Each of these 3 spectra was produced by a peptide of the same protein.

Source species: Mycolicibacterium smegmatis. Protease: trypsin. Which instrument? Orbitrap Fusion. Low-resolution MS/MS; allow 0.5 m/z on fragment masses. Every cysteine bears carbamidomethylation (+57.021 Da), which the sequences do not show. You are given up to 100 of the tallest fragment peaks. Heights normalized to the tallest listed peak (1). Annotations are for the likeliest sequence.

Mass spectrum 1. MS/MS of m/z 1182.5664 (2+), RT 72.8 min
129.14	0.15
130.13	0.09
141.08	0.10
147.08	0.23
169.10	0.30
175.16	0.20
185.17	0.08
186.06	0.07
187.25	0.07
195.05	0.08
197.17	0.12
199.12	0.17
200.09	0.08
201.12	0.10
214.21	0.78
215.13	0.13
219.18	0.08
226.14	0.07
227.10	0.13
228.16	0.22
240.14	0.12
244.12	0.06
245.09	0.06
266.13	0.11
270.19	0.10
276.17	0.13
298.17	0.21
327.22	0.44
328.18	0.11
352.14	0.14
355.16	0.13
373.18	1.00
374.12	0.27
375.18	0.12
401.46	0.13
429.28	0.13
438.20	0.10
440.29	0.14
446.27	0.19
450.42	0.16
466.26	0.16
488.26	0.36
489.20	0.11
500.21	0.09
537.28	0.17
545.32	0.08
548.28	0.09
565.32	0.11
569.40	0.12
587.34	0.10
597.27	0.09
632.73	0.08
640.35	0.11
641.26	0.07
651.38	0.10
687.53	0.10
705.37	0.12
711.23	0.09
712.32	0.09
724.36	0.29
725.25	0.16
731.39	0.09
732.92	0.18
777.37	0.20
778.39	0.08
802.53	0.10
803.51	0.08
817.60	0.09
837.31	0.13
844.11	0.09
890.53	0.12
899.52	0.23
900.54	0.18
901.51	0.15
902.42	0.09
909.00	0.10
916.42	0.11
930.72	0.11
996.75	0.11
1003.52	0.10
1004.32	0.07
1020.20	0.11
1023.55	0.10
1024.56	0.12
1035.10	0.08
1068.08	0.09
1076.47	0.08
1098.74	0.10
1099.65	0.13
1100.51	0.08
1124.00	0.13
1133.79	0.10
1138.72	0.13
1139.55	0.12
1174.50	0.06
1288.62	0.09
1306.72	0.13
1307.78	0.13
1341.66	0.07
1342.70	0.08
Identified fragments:
mz,ion
147.08,y1
276.17,y2
373.18,y3
488.26,y4
587.34,y5
724.36,y6
837.31,y7
1023.55,y8
1288.62,y10
817.60,y13 2+
214.21,b2
327.22,b3
545.32,b5
731.39,b7
1076.47,b10
1341.66,b12
129.14,y1-H2O
355.16,y3-H2O
197.17,b2-NH3
446.27,a4
374.12,y3 13C
489.20,y4 13C
725.25,y6 13C
Interpretation: VNLFADATEDHQWIHVDPEK (almost certain)

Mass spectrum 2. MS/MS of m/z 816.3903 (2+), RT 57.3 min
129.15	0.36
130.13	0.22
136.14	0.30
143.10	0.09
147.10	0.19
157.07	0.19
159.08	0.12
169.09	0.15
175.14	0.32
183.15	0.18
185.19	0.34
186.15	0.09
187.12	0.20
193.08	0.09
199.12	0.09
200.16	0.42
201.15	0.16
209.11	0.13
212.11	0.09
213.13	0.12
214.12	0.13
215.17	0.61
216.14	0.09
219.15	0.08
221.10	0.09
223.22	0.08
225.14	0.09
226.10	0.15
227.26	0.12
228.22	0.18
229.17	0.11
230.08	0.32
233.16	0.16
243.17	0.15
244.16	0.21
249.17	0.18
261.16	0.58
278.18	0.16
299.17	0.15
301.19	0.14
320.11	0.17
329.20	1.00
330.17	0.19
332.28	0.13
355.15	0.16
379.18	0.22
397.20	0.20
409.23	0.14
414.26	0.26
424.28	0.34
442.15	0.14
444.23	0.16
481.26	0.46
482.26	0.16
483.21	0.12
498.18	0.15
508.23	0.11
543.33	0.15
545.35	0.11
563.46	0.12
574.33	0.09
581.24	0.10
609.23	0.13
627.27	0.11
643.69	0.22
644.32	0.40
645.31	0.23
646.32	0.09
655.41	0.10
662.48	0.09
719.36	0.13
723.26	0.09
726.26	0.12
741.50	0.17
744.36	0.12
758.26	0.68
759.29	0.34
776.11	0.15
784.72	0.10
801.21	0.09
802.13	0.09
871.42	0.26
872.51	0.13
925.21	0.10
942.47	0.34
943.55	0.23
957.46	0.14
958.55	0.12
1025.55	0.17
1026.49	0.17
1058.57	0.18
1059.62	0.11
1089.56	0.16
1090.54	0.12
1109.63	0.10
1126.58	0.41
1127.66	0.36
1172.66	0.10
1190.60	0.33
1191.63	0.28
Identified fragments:
mz,ion
147.10,y1
261.16,y2
424.28,y3
481.26,y4
644.32,y5
758.26,y6
871.42,y7
942.47,y8
1089.56,y9
545.35,y9 2+
1190.60,y10
215.17,b2
329.20,b3
442.15,b4
543.33,b5
129.15,y1-H2O
243.17,y2-H2O
244.16,y2-NH3
627.27,y5-NH3
744.36,b7-NH3
187.12,a2
301.19,a3
414.26,a4
136.14,Imm-Y
482.26,y4 13C
759.29,y6 13C
872.51,y7 13C
943.55,y8 13C
1090.54,y9 13C
1191.63,y10 13C
Interpretation: VDNITM[Oxidation]AINYGYNK (almost certain)

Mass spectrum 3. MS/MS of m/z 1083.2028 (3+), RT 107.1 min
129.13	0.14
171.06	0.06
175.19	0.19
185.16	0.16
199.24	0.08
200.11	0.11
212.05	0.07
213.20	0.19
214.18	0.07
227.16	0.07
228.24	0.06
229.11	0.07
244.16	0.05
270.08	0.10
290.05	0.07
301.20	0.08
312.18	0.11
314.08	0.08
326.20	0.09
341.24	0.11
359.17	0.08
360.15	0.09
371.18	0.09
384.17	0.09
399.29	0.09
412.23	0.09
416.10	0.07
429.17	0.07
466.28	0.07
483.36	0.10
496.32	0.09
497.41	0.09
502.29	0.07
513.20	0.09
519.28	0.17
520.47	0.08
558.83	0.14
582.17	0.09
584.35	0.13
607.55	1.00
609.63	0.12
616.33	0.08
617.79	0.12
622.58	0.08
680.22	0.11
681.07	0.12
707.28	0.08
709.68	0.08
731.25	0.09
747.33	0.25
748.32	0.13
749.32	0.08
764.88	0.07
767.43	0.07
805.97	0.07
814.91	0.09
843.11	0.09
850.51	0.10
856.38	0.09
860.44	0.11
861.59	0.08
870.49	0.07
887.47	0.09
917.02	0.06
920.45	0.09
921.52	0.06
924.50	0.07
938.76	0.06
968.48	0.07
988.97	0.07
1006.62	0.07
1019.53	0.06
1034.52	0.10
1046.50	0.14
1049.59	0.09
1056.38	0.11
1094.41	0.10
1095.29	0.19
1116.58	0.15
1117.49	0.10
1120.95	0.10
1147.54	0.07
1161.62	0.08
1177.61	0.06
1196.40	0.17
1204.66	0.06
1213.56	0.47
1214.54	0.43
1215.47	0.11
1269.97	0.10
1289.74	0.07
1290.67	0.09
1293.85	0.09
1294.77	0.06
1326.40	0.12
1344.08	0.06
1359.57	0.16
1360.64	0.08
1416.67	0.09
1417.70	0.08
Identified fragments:
mz,ion
175.19,y1
290.05,y2
519.28,y4
747.33,y6
860.44,y7
1046.50,y8
1161.62,y9
1359.57,y11
1416.67,y12
359.17,b3
1034.52,b9
1147.54,b10
1289.74,b12
681.07,b13 2+
502.29,y4-NH3
341.24,b3-H2O
520.47,y4 13C
748.32,y6 13C
1417.70,y12 13C
Interpretation: MKVFDNLDALAAAAGTELGPTDWLEVTQDR (almost certain)

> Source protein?
MaoC-like dehydratase (MSMEI_2149, I7G7I0).

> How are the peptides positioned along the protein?
MKVFDNLDALAAAAGTELGPTDWLEVTQDR (1-30), VNLFADATEDHQWIHVDPEK (31-50), VDNITMAINYGYNK (80-93).

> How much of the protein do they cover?
43%, that is 64 of 150 residues.